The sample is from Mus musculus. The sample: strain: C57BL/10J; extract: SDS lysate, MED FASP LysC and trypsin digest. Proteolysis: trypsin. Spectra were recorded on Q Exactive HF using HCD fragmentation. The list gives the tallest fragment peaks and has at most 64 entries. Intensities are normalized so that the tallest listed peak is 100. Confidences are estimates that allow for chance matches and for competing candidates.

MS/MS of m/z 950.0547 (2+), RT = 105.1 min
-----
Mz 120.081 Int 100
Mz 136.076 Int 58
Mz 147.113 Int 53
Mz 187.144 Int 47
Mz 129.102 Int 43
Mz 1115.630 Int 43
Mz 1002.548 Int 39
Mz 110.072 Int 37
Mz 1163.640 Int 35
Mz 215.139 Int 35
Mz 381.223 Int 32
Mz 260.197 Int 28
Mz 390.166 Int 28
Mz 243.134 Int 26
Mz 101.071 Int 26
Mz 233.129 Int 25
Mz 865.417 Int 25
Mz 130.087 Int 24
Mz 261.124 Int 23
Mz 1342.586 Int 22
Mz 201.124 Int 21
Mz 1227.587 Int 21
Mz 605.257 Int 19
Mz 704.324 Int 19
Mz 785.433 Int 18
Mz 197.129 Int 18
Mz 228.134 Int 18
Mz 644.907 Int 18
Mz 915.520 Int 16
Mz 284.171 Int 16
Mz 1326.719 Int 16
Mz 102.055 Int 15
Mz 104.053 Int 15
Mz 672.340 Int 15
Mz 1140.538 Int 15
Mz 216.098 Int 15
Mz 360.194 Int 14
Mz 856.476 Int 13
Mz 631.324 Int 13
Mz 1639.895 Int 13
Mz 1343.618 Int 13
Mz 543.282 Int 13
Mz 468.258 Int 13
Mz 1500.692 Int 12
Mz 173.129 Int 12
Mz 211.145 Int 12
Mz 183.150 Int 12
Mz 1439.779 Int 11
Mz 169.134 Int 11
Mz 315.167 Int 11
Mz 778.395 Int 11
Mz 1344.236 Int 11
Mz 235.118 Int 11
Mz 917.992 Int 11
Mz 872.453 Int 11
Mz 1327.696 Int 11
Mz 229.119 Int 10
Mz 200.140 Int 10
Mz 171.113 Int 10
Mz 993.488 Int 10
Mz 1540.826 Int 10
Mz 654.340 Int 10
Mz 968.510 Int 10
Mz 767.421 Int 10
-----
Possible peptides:
* (pyro)-QILSADLRSPVYLTVLK (likely, 65%)
* TLETHSNKTSTVLKVLK (unlikely, 25%)
More than one peptide fits the precursor and some of the fragments.
Precursor neutral mass: 1898.095 Da
Fragment matches for the first candidate:
101.07 → immonium Q
129.10 → y1-H2O+
130.09 → y1-NH3+
136.08 → immonium Y
147.11 → y1+
197.13 → a2+
260.20 → y2+
360.19 → internal-PVY
644.91 → y11++
1163.64 → b11+
1326.72 → b12+
1439.78 → b13+
1540.83 → b14+
1639.90 → b15+
Probable co-eluting peptide: TLTEINIAFLPYESQVYSLDSADSFQSFYSPHK (4+), giving b2+ 215.14, y2+ 284.17, y3+ 381.22, y4+ 468.26, y5+ 631.32, b8+ 856.48, y7+ 865.42, y10+ 1227.59